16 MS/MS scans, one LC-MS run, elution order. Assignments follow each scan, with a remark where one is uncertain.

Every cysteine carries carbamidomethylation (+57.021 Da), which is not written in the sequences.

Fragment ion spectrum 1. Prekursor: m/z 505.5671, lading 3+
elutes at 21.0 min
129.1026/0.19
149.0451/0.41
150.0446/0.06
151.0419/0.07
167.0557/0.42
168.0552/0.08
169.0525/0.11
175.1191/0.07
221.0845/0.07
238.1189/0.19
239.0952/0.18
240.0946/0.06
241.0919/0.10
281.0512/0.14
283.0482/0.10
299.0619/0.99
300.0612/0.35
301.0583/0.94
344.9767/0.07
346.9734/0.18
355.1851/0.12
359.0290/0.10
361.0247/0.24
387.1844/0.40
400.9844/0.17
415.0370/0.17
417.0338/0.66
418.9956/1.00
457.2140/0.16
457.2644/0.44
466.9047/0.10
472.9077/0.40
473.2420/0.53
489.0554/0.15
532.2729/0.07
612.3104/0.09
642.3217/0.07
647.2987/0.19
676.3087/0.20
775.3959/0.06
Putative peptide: RLS[Phospho]SSEKDDLER - outside chance, 35%; alternatively RLSS[Phospho]SEKDDLER - outside chance, 30%; alternatively RLSSS[Phospho]EKDDLER - outside chance, 25%
Localization is not certain.
What each peak is (first sequence): 175.1191 is y1 +R; 532.2729 is y4 +DLE; 647.2987 is y5 +D; 775.3959 is y6 +K; 642.3217 is b6-H3PO4; 472.9077 is p-H3PO4 3+; 473.2420 is p-H3PO4 3+ isotope

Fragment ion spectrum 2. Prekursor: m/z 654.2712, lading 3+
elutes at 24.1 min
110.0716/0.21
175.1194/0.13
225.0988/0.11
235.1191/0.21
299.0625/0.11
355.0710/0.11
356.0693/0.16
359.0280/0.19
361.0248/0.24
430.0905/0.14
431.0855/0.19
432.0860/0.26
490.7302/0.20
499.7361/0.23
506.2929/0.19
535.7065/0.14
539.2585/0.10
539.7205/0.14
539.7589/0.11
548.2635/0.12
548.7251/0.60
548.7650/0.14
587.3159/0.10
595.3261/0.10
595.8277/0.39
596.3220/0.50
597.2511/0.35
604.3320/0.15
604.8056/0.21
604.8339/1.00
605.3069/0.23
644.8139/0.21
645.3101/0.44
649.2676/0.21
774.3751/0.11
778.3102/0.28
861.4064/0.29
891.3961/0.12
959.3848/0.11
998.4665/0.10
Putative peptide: KKAS[Phospho]EDESDLEDEEEK - outside chance, 30%; alternatively KKASEDES[Phospho]DLEDEEEK - outside chance, 30%
Localization is not certain.
What each peak is (first sequence): 649.2676 is y5; 778.3102 is y6 +E; 891.3961 is y7 +L; 535.7065 is b9 2+

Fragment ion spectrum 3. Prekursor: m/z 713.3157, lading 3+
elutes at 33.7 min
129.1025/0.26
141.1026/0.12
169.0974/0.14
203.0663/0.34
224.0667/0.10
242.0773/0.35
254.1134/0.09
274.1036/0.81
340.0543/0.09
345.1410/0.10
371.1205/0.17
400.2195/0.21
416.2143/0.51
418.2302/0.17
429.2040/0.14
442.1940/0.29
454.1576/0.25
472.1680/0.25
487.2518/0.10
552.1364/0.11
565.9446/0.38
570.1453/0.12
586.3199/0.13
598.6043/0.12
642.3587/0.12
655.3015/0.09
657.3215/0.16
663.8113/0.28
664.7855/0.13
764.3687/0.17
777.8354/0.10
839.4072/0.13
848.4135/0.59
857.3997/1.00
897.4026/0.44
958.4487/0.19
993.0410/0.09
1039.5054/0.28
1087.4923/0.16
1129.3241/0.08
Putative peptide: SDAAPAASDSKPSS[Phospho]AEPAPSSK - uncertain, 45%; alternatively SDAAPAASDSKPS[Phospho]SAEPAPSSK - outside chance, 30%; alternatively SDAAPAASDS[Phospho]KPSSAEPAPSSK - outside chance, 5%
Localization is not certain.
What each peak is (first sequence): 418.2302 is y4; 586.3199 is y6 +PA; 777.8354 is y15 2+; 897.4026 is y18 2+ +PAA; 203.0663 is b2 +SD; 274.1036 is b3 +A; 345.1410 is b4 +A; 442.1940 is b5 +P; 129.1025 is y1-H2O; 400.2195 is y4-H2O; 1039.5054 is y11-H3PO4; 764.3687 is y16-H3PO4 2+; 848.4135 is y18-H3PO4 2+

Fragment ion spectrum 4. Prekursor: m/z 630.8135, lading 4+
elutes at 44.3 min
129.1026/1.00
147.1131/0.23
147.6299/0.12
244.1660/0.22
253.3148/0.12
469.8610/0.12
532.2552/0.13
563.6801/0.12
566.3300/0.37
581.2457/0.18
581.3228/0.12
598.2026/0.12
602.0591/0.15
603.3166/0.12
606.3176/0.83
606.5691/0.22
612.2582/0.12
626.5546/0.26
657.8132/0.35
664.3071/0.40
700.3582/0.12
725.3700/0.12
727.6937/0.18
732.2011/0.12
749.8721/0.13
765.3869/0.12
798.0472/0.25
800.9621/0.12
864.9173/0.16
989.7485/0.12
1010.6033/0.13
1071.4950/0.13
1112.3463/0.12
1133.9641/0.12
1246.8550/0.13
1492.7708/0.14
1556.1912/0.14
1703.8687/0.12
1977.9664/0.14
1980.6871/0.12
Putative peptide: KLEQEQEGEKDIATEKPGS[Phospho]PVK - probable, 90%
Chemical formula: C104H175N28O42P
Error: +3.7 ppm
Matched intensity: 55%
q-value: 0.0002
What each peak is: 147.1131 is y1 +K; 664.3071 is y6; 725.3700 is y13 2+; 798.0472 is y21 3+; 1071.4950 is b9; 657.8132 is b11 2+ +KD; 749.8721 is b13 2+ +IA; 864.9173 is b15 2+ +TE; 129.1026 is y1-H2O; 566.3300 is y6-H3PO4; 606.3176 is p-H3PO4 4+; 626.5546 is p-NH3 4+; 606.5691 is p-H3PO4 4+ isotope

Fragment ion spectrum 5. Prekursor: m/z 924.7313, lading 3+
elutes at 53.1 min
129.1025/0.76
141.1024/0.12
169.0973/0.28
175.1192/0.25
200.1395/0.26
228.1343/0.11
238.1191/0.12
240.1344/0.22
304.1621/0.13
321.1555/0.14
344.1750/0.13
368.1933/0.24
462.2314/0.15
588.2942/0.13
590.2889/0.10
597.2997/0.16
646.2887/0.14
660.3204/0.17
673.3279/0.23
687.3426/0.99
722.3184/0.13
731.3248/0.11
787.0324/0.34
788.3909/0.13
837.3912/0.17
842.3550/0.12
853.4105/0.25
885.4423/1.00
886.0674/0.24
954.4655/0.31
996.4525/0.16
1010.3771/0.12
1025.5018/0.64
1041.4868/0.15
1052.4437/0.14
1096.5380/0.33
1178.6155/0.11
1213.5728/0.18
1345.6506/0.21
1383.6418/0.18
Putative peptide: AKPAAQSEEETATS[Phospho]PAAS[Phospho]PTPQSAER - probable, 90%; alternatively AKPAAQSEEETAT[Phospho]SPAAS[Phospho]PTPQSAER - outside chance, 10%
Localization is not certain.
Chemical formula: C107H176N32O50P2
Error: +1.2 ppm
Matched intensity: 64%
What each peak is (first sequence): 175.1192 is y1 +R; 304.1621 is y2 +E; 462.2314 is y4 +SA; 590.2889 is y5 +Q; 687.3426 is y6 +P; 344.1750 is y6 2+; 788.3909 is y7 +T; 885.4423 is y8 +P; 1052.4437 is y9 +S[Phospho]; 646.2887 is y12 2+ +PAA; 200.1395 is b2 +AK; 1041.4868 is b10; 1213.5728 is b12 +TA; 954.4655 is y9-H3PO4; 1025.5018 is y10-H3PO4; 1096.5380 is y11-H3PO4; 597.2997 is y12-H3PO4 2+; 731.3248 is y14-H3PO4 2+; 1383.6418 is b14-H3PO4; 141.1024 is internal PA-CO; 169.0973 is internal PA; 240.1344 is internal PAA; 368.1933 is internal PAAQ

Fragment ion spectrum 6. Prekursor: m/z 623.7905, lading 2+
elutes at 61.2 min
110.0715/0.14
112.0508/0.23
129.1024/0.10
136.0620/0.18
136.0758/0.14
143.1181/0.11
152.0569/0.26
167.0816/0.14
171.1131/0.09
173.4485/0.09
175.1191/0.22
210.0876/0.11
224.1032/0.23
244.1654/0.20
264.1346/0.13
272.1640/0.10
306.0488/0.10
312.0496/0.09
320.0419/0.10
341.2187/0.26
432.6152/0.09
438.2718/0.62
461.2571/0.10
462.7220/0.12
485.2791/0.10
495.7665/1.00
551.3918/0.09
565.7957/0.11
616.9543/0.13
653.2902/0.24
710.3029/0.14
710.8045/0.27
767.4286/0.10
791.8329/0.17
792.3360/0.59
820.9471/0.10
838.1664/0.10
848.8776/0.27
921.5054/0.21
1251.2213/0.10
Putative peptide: GTS[Phospho]PGSELPPPK - secure, 98%
Chemical formula: C51H84N13O21P
Error: +1.8 ppm
Matched intensity: 34%
What each peak is: 244.1654 is y2 +PK; 341.2187 is y3 +P; 438.2718 is y4 +P; 767.4286 is y7 +SEL; 921.5054 is y9 +PG; 461.2571 is y9 2+; 129.1024 is y1-H2O; 495.7665 is y10-H3PO4 2+

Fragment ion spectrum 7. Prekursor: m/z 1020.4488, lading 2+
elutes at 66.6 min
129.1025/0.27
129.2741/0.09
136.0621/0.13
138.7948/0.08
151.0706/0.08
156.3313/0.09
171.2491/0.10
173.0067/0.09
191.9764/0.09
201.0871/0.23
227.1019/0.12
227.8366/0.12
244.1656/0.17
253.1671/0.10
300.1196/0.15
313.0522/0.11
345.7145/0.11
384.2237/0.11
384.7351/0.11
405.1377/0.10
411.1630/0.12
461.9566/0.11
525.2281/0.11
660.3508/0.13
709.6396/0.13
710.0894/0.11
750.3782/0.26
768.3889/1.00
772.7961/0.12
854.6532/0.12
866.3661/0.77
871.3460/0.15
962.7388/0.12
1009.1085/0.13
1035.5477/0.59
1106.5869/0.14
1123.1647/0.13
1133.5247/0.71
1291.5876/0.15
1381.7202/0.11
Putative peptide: AETSESSGSAPAVPEASAS[Phospho]PK - probable, 90%
Chemical formula: C80H131N22O38P
Error: +4.8 ppm
Matched intensity: 57%
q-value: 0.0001
What each peak is: 244.1656 is y2 +PK; 411.1630 is y3 +S[Phospho]; 866.3661 is y8; 1133.5247 is y11 +PAV; 1291.5876 is y13 +SA; 201.0871 is b2 +AE; 129.1025 is y1-H2O; 384.2237 is y4-H3PO4; 768.3889 is y8-H3PO4; 1035.5477 is y11-H3PO4; 1106.5869 is y12-H3PO4; 227.1019 is internal PE

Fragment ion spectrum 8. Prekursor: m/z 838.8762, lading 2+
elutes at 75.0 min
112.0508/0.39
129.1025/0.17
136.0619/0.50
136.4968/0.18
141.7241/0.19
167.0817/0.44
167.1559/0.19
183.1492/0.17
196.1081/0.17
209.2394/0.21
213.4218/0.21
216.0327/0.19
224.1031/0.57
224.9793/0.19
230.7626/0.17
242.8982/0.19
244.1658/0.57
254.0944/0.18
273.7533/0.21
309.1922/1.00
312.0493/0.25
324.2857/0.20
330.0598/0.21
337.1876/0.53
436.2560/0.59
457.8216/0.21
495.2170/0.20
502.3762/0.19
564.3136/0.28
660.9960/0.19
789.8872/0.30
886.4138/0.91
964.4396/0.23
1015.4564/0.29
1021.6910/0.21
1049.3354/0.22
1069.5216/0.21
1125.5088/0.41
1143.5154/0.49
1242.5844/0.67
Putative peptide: GS[Phospho]PIVQEPEEASEPK - probable, 90%
Chemical formula: C68H110N17O30P
Error: +2.2 ppm
Matched intensity: 45%
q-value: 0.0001
What each peak is: 244.1658 is y2 +PK; 886.4138 is y8; 1015.4564 is y9 +E; 1143.5154 is y10 +Q; 1242.5844 is y11 +V; 129.1025 is y1-H2O; 1125.5088 is y10-H2O; 224.1031 is b3-H3PO4; 337.1876 is b4-H3PO4; 436.2560 is b5-H3PO4; 564.3136 is b6-H3PO4; 789.8872 is p-H3PO4 2+

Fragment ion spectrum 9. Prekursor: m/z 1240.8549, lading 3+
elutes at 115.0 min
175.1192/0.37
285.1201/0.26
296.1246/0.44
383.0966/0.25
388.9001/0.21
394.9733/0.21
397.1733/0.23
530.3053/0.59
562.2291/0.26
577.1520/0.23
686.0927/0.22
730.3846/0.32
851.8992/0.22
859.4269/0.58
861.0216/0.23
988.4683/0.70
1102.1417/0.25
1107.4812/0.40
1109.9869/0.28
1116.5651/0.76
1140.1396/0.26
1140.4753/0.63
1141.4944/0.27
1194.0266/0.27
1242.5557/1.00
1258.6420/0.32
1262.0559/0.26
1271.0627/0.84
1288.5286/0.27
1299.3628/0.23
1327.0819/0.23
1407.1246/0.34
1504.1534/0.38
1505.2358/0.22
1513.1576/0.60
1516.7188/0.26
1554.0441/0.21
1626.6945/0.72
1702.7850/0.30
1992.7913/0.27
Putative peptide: NST[Phospho]PSEPDSGQGPPAEEEEGEEEAAKEEAEAQGVR - uncertain, 55%; alternatively NS[Phospho]TPSEPDSGQGPPAEEEEGEEEAAKEEAEAQGVR - outside chance, 35%
Localization is not certain.
What each peak is (first sequence): 175.1192 is y1 +R; 530.3053 is y5; 730.3846 is y7 +AE; 859.4269 is y8 +E; 988.4683 is y9 +E; 1116.5651 is y10 +K; 1258.6420 is y12 +AA; 1516.7188 is y14 +EE; 1702.7850 is y16 +GE; 851.8992 is y16 2+; 1109.9869 is y20 2+; 1194.0266 is y22 2+ +PA; 1242.5557 is y23 2+ +P; 1271.0627 is y24 2+ +G; 1407.1246 is y27 2+ +SGQ; 1513.1576 is y29 2+ +PD; 383.0966 is b3 +NST[Phospho]; 1262.0559 is y24-H2O 2+; 1504.1534 is y29-H2O 2+; 285.1201 is b3-H3PO4

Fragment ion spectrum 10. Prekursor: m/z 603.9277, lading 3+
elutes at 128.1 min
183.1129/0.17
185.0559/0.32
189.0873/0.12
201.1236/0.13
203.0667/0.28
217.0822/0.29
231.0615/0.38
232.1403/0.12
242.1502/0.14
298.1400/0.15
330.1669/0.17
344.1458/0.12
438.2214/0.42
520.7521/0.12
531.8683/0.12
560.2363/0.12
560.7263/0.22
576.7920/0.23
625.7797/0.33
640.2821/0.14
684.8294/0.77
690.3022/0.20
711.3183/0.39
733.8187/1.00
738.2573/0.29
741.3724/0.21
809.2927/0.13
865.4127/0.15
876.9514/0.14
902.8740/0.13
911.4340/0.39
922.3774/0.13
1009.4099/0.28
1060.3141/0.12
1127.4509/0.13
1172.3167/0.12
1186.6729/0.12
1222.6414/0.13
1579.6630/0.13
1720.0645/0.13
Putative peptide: DDISEIQSLASDHS[Phospho]GR - probable, 95%
Chemical formula: C69H113N22O33P
Error: +1.9 ppm
Matched intensity: 78%
What each peak is: 232.1403 is y2 +GR; 738.2573 is y6; 809.2927 is y7 +A; 922.3774 is y8 +L; 1009.4099 is y9 +S; 625.7797 is y11 2+ +IQ; 690.3022 is y12 2+ +E; 733.8187 is y13 2+ +S; 231.0615 is b2 +DD; 344.1458 is b3 +I; 438.2214 is y4-H3PO4; 640.2821 is y6-H3PO4; 711.3183 is y7-H3PO4; 911.4340 is y9-H3PO4; 560.2363 is y10-H2O 2+; 560.7263 is y10-NH3 2+; 576.7920 is y11-H3PO4 2+; 684.8294 is y13-H3PO4 2+; 741.3724 is y14-H3PO4 2+; 203.0667 is a2; 183.1129 is internal IS-H2O; 189.0873 is internal SE-CO; 201.1236 is internal IS; 217.0822 is internal SE; 242.1502 is internal IQ; 330.1669 is internal ISE

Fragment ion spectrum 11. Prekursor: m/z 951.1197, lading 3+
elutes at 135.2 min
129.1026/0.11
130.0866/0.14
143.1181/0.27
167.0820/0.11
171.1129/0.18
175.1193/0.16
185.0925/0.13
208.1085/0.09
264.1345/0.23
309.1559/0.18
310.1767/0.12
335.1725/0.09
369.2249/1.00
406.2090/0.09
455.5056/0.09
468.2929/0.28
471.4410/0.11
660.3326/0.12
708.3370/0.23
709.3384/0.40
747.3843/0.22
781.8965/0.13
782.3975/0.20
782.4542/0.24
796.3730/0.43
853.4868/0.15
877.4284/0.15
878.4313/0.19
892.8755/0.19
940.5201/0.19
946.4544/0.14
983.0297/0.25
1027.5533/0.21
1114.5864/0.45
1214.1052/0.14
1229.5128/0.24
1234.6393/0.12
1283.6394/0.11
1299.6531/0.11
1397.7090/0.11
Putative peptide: AVSS[Phospho]PPTS[Phospho]PRPGSAATISSSASNIVPPR - favoured, 65%; alternatively AVS[Phospho]SPPTS[Phospho]PRPGSAATISSSASNIVPPR - outside chance, 15%; alternatively AVSS[Phospho]PPT[Phospho]SPRPGSAATISSSASNIVPPR - outside chance, 5%
Localization is not certain.
What each peak is (first sequence): 175.1193 is y1 +R; 369.2249 is y3 +PP; 468.2929 is y4 +V; 782.4542 is y7 +SNI; 853.4868 is y8 +A; 940.5201 is y9 +S; 1027.5533 is y10 +S; 1114.5864 is y11 +S; 983.0297 is y20 2+; 1214.1052 is y24 2+; 171.1129 is b2 +AV; 143.1181 is a2

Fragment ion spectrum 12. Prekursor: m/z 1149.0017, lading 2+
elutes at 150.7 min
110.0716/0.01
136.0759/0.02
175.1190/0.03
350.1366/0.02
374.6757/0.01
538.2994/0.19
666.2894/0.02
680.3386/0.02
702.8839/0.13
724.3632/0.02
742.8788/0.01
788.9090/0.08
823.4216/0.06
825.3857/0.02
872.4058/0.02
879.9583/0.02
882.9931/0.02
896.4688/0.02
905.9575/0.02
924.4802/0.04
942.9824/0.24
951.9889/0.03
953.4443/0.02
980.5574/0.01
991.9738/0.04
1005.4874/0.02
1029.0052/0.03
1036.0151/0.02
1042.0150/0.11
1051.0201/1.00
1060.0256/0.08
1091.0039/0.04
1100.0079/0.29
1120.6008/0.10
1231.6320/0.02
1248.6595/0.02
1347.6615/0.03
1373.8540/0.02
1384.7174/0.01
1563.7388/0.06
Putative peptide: TDGS[Phospho]IS[Phospho]GDRQPVTVADYISR - favoured, 70%; alternatively T[Phospho]DGSIS[Phospho]GDRQPVTVADYISR - outside chance, 30%
Localization is not certain.
What each peak is (first sequence): 175.1190 is y1 +R; 538.2994 is y4 +YIS; 724.3632 is y6 +AD; 924.4802 is y8 +TV; 1120.6008 is y10 +PV; 1248.6595 is y11 +Q; 702.8839 is y12 2+ +R; 788.9090 is y14 2+ +GD; 872.4058 is y15 2+ +S[Phospho]; 1231.6320 is y11-NH3; 879.9583 is y16-H3PO4 2+; 991.9738 is y18-H3PO4 2+; 1100.0079 is p-H3PO4 2+; 350.1366 is internal ADY; 136.0759 is Imm-Y

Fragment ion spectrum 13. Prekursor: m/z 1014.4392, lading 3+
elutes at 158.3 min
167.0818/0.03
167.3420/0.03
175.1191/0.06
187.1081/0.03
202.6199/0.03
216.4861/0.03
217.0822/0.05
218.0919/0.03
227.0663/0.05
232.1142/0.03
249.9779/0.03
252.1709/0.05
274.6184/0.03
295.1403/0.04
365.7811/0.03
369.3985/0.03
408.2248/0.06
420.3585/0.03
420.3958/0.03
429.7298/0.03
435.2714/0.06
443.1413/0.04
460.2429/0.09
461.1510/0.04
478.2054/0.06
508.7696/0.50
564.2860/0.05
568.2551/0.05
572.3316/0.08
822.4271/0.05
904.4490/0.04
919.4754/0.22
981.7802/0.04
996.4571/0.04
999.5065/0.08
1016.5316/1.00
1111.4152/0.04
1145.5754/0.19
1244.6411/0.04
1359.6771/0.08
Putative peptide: AGS[Phospho]PLCNSNLQDSEEDVEPPSYHLFR - probable, 95%
Chemical formula: C126H190N35O49PS
Error: +1.6 ppm
Matched intensity: 80%
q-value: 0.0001
What each peak is: 175.1191 is y1 +R; 435.2714 is y3 +LF; 572.3316 is y4 +H; 822.4271 is y6 +SY; 919.4754 is y7 +P; 460.2429 is y7 2+; 1016.5316 is y8 +P; 508.7696 is y8 2+; 1145.5754 is y9 +E; 1244.6411 is y10 +V; 1359.6771 is y11 +D; 999.5065 is y8-NH3; 564.2860 is y9-H2O 2+; 295.1403 is b4-H3PO4; 408.2248 is b5-H3PO4; 568.2551 is b6-H3PO4; 996.4571 is b10-H3PO4; 981.7802 is p-H3PO4 3+; 217.0822 is internal SE; 461.1510 is internal DSEE

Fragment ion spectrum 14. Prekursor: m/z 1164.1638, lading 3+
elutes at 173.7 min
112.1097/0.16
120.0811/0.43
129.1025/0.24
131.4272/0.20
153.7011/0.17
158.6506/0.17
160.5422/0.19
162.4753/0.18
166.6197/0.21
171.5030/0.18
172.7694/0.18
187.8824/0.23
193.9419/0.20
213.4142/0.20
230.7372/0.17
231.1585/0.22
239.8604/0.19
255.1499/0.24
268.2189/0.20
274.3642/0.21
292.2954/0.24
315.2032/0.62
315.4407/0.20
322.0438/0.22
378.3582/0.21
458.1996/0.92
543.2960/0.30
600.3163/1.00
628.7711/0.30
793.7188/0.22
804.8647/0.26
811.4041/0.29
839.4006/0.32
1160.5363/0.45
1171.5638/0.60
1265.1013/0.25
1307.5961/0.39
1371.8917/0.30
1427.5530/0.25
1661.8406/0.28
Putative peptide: GREDPGQVSSFFNSEEAES[Phospho]GEDEDIVGPMPAK - favoured, 65%; alternatively GREDPGQVSSFFNS[Phospho]EEAESGEDEDIVGPMPAK - outside chance, 25%
Localization is not certain.
What each peak is (first sequence): 315.2032 is y3 +PAK; 543.2960 is y5 +PM; 600.3163 is y6 +G; 1171.5638 is y11; 458.1996 is b4; 839.4006 is b8; 1160.5363 is b11 +SSF; 1307.5961 is b12 +F; 129.1025 is y1-H2O; 811.4041 is a8; 120.0811 is Imm-F

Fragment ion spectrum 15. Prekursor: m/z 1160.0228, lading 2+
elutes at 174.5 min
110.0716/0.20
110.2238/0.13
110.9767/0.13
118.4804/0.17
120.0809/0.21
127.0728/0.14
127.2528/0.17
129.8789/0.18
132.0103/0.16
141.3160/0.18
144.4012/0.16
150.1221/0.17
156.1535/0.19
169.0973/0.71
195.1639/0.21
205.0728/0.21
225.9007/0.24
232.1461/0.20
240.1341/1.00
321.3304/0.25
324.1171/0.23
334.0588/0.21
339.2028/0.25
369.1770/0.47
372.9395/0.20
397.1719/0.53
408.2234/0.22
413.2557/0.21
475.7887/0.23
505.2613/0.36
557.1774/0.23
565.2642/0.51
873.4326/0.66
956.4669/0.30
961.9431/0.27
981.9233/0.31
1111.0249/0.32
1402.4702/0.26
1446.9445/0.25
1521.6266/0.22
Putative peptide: [Gln->pyro-Glu]-QADVPAAVTDAAATT[Phospho]PAAEDAATK - uncertain, 55%
What each peak is: 505.2613 is y5; 873.4326 is y9; 961.9431 is y20 2+; 397.1719 is b4; 565.2642 is b6 +PA; 956.4669 is y10-H3PO4; 369.1770 is a4; 240.1341 is internal PAA; 339.2028 is internal VPAA

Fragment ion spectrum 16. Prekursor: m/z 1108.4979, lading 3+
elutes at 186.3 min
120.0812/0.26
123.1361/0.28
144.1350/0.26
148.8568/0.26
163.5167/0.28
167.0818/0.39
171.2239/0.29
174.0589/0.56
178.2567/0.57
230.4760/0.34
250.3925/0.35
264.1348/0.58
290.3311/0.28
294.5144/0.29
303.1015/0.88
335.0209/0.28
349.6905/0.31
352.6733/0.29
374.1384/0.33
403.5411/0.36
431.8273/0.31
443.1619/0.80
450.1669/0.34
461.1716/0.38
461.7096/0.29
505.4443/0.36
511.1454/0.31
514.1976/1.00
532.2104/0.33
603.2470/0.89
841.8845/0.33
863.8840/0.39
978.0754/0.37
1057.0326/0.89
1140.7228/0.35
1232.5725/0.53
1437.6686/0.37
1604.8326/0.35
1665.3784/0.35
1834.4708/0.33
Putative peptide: [Acetyl]-MEASAAEQPSS[Phospho]PPPPLGDHCIHDGDFVVLK - favoured, 75%; alternatively [Acetyl]-MEASAAEQPS[Phospho]SPPPPLGDHCIHDGDFVVLK - outside chance, 15%
Localization is not certain.
What each peak is (first sequence): 1057.0326 is y19 2+; 1232.5725 is y22 2+ +PSS[Phospho]; 174.0589 is b1 +[Acetyl]-M; 303.1015 is b2 +E; 374.1384 is b3 +A; 461.1716 is b4 +S; 532.2104 is b5 +A; 603.2470 is b6 +A; 443.1619 is b4-H2O; 514.1976 is b5-H2O; 120.0812 is Imm-F

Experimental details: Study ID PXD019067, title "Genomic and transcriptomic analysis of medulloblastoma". Biological source: Mus musculus. Primary cerebellar neural progenitor cells, trypsin digestion, phosphopeptide analysis; nano-LC (EASY-nLC 1200, PepMap C18, 260 min gradient) on Orbitrap Fusion Lumos, data-dependent HCD MS/MS, label-free; PEAKS Studio 8.5. Experimental condition: material: cerebellar neural progenitor cells (primary culture); extract: phosphopeptides. Digest: trypsin.